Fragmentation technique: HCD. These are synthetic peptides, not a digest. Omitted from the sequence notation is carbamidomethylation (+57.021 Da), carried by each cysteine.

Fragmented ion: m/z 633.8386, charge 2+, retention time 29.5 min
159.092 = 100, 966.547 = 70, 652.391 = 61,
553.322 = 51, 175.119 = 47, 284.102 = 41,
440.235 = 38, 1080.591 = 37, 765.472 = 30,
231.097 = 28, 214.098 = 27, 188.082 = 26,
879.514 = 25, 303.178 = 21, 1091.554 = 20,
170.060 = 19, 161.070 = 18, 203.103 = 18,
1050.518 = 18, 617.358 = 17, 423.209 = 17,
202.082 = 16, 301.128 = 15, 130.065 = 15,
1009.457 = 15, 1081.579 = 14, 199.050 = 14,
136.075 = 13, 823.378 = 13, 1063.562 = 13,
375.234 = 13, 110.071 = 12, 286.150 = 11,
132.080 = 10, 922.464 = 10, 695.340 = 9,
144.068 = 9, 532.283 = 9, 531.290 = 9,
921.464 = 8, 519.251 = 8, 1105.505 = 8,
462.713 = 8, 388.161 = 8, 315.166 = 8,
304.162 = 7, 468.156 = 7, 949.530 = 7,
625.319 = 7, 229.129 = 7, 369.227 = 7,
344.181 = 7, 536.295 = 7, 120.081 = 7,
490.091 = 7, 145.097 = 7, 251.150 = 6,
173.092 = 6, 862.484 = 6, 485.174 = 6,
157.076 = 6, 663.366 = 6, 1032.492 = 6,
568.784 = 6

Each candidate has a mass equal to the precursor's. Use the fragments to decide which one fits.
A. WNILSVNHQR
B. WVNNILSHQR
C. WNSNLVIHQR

C
Matched b and y ions stand at 6 for A, 5 for B and 11 for C.

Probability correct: 0.99
Explained peaks:
110.071  immonium H
159.092  immonium W
175.119  y1
202.082  int(NS)
251.150  int(IH)
284.102  b2-NH3
286.150  y2-NH3
301.128  b2
303.178  y2
315.166  int(SNL)
388.161  b3
423.209  y3-NH3
440.235  y3
485.174  b4-NH3
532.283  y9-NH3^2+
536.295  y4-NH3
553.322  y4
625.319  parent-NH3^2+
652.391  y5
765.472  y6
862.484  y7-NH3
879.514  y7
966.547  y8
1063.562  y9-NH3
1080.591  y9